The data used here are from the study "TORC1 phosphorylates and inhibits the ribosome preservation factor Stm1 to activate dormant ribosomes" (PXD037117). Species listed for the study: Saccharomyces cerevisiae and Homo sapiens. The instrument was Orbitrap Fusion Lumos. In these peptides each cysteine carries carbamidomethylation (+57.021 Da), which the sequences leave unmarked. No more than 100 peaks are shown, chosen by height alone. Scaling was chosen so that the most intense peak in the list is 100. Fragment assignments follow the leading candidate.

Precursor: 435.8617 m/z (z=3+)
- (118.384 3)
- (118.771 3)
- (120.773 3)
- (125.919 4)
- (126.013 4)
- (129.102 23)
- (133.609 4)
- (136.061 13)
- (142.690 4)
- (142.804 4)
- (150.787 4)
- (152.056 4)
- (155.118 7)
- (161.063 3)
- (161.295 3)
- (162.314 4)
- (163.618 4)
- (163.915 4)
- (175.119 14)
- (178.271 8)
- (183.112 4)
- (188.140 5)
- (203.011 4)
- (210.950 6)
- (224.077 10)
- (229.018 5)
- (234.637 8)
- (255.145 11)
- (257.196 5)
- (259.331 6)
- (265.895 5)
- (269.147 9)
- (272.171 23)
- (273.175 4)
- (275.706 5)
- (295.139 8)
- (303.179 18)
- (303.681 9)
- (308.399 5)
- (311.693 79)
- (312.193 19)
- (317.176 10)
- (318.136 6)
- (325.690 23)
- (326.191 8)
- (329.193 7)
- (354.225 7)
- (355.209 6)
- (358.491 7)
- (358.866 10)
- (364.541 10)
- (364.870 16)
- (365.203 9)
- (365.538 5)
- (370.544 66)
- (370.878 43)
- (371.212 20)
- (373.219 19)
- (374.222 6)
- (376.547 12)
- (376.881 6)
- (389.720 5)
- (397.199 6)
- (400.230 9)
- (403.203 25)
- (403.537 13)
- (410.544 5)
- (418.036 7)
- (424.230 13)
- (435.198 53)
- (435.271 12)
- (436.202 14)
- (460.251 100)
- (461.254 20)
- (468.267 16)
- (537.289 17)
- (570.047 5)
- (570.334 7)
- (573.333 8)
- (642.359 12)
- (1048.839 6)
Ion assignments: y4 at 460.251, parent-H3PO4+++ at 403.203, y2 at 272.171, y4 iso1 at 461.254, y3 at 373.219, b4-H3PO4 at 468.267, y1 at 175.119, parent-H3PO4+++ iso1 at 403.537, y6-H3PO4 at 642.359, y2-NH3 at 255.145, y5 at 573.333, b4-H3PO4++ at 234.637, b3-H3PO4 at 354.225, b5-H3PO4++ at 318.136, y3 iso1 at 374.222, y3-H2O at 355.209, y2 iso1 at 273.175
First choice: S[Phospho]RKNS[Phospho]LSTPR - firm
Modified residues: phosphorylation on S1 and phosphorylation on S5
Theoretical neutral mass: 1304.5639 Da
Precursor error: -0.5 ppm
Bond coverage: 5 of 9
Precursor neutral mass: 1304.563 Da